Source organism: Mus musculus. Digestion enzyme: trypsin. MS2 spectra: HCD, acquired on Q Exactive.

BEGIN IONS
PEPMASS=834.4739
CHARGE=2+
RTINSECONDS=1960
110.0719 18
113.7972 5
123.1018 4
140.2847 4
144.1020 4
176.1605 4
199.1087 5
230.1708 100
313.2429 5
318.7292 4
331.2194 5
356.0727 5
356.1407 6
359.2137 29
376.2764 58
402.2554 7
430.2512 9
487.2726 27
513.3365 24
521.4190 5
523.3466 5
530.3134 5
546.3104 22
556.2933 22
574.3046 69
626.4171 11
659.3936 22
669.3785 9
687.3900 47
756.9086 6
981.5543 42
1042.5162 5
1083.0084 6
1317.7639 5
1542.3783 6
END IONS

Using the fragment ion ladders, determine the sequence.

Precursor record: m/z 834.4739 | charge 2+ | neutral mass 1666.933 Da.

In the y series, reading runs from the C-terminus and begins at water plus a proton (19.018):
y1 376.2764: +357.2586 = K(+229.16)
y2 513.3365: +137.0601 = H
y3 626.4171: +113.0806 = L/I
y? 981.5543: +355.1372 = residues not identified by this step
Gap from the last y ion to MH+: 686.39 = residues not identified by this step

With a proton (1.007) as the starting point, the b ladder from the N-terminus reads:
b1 359.2137: +358.2064 = E with the terminal +229.16
b2 430.2512: +71.0375 = A
b3 487.2726: +57.0214 = G
b4 574.3046: +87.0320 = S
b5 687.3900: +113.0854 = L/I

So far the sequence reads (+229.16)-EAGSL[gap 355.1372]LHK(+229.16), with masses in place of the unread parts. Leu and Ile weigh the same, so both are written L.

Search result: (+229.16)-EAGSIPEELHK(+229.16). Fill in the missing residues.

PEE accounts for the 355.1372 gap (calc. 355.138).
Calculated mass 1666.930 Da; observed 1666.933 Da.

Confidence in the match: 99%
What each peak is: 110.07 = Imm-H, 230.17 = tag ion, 331.22 = a1, 359.21 = b1, 376.28 = y1, 402.26 = a2, 430.25 = b2, 487.27 = b3, 513.34 = y2, 546.31 = a4, 556.29 = b4-H2O, 574.30 = b4, 626.42 = y3, 659.39 = a5, 669.38 = b5-H2O, 687.39 = b5, 981.55 = y6